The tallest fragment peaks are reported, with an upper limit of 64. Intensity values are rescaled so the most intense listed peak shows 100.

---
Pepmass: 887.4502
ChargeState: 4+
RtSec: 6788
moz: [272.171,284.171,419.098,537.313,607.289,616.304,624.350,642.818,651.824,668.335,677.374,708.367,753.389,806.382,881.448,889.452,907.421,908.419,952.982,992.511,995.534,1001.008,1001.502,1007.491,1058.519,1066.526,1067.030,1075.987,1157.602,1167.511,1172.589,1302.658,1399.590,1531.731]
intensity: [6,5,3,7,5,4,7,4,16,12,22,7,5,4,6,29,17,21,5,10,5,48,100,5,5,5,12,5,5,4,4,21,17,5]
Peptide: VIHAGQAPDPSTGAIMPPIYANSTYIQESPGVHK 90%
Monoisotopic mass: 3545.7613 Da
Share of listed intensity explained: 67%
Backbone bonds with an ion: 12 of 33
From protein: Probable cystathionine gamma-lyase (PA0400, Q9I6A0)
Neutral mass: 3545.772 Da
Annotated peaks:
y18++ M+1 1001.502
y18++ 1001.008
b9 889.452
b7 677.374
b14 1302.658
b14++ 651.824
y6 624.350
y5 537.313
b15++ 708.367
y8 881.448
y2 284.171
y10 1157.602
y7 753.389
y19++ 1066.526
b13++ 616.304
b14-H2O++ 642.818

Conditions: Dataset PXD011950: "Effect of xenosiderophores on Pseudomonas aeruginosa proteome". The sample was prepared from Pseudomonas aeruginosa PAO1. Cells lysed by sonication; protein precipitated with ammonium acetate in methanol, reduced, alkylated and digested with trypsin; nanoLC-MS/MS on an EASY-nLC 1000 with a Q Exactive Plus, label-free shotgun proteomics. Recorded for this sample: strain: PAO1; material: cell lysate; medium: iron-starvation medium. Digestion: trypsin.